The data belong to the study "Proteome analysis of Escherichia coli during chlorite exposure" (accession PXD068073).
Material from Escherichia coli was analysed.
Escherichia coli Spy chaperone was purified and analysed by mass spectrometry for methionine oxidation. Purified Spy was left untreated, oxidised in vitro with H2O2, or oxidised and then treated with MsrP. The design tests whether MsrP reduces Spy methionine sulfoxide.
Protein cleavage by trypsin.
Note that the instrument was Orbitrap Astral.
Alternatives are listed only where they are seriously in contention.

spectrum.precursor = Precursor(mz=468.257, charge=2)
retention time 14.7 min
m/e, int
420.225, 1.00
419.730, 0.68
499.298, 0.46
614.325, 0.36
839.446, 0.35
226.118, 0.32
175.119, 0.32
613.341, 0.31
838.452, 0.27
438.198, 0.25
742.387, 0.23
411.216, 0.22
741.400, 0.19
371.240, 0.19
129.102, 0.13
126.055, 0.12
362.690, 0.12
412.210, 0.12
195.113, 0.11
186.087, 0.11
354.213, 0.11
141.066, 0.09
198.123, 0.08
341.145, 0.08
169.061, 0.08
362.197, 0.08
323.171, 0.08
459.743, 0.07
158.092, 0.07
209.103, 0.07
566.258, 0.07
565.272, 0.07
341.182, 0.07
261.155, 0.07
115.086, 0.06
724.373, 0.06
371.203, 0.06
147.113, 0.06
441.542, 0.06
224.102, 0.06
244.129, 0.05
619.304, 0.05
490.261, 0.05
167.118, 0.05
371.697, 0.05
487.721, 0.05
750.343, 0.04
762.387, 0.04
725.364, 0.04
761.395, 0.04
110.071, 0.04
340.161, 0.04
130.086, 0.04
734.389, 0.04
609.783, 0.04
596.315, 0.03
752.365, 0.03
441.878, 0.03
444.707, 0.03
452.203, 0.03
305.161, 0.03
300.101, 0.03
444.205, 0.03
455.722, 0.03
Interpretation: PPQNGAPVR, probability 99%
Mods: none
Formula: C40H66N14O12
Monoisotopic mass: 934.4985 Da
Share of listed intensity explained: 48%
Cleavages seen: 6 of 8
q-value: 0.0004
Species: Escherichia coli
Measured neutral mass: 934.499 Da
Peak annotations: 419.73 is y8(2+); 499.30 is y5; 226.12 is PQ internal; 175.12 is y1; 613.34 is y6; 838.45 is y8; 411.22 is y8-NH3(2+); 741.40 is y7; 371.24 is y3; 362.69 is y7-NH3(2+); 195.11 is b2; 354.21 is y3-NH3; 198.12 is PQ-CO internal; 323.17 is b3; 459.74 is p-NH3(2+); 158.09 is y1-NH3; 565.27 is b6; 724.37 is y7-NH3; 371.20 is y7(2+); 167.12 is a2; 761.40 is b8; 340.16 is PQN internal; 596.32 is y6-NH3; 305.16 is b3-H2O